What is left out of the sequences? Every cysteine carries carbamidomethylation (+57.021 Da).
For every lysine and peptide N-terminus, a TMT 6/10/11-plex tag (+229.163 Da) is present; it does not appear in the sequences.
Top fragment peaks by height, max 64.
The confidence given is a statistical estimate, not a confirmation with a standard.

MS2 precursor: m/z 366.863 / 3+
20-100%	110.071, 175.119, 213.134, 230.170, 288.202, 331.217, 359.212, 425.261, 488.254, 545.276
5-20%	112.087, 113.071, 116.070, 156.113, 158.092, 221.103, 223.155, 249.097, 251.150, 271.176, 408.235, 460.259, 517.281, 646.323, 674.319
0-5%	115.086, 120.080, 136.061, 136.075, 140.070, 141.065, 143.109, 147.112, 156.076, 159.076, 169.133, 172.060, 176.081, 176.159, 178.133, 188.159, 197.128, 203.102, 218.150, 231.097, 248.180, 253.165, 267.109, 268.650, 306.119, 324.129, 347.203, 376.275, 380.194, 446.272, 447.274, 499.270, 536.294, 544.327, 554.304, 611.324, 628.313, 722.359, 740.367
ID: EEGEHIR
Certainty: 99%
Lower-ranked matches: n/a
Mods: only the fixed ones; Chemical formula: C43[13C]4H76N13[15N]O16; Theoretical neutral mass: 1097.5668 Da; Explained intensity: 82%; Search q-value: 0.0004; Protein: Nuclear pore complex protein Nup88 (NUP88, Q99567); Residues: 720-726
Peak labels: y1 +R at 175.119, y2 +I at 288.202, y3 +H at 425.261, y3^2+ at 213.134, y4 +E at 554.304, y5 +G at 611.324, y6 +E at 740.367, b1 +E at 359.212, b2 +E at 488.254, b3 +G at 545.276, b4 +E at 674.319, y1-17 at 158.092, y2-17 at 271.176, y3-17 at 408.235, y4-18 at 536.294, y4-18^2+ at 268.650, y6-18 at 722.359, a1 at 331.217, a2 at 460.259, a3 at 517.281, a4 at 646.323, HI-28 internal at 223.155, EH-18 internal at 249.097, HI internal at 251.150, EH internal at 267.109, GEH-18 internal at 306.119, GEH internal at 324.129, EHI internal at 380.194, H immonium at 110.071, R-17 immonium at 112.087, intact tag at 230.170

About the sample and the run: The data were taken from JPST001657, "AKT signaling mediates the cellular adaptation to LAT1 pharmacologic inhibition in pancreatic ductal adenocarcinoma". Organism(s): Homo sapiens. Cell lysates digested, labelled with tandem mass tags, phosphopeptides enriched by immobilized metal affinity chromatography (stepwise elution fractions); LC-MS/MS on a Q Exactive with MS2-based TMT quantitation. The sample: strain: MIA PaCa-2; material: cells. The proteins underwent trypsin digestion. Measurements were performed with Q Exactive as the instrument.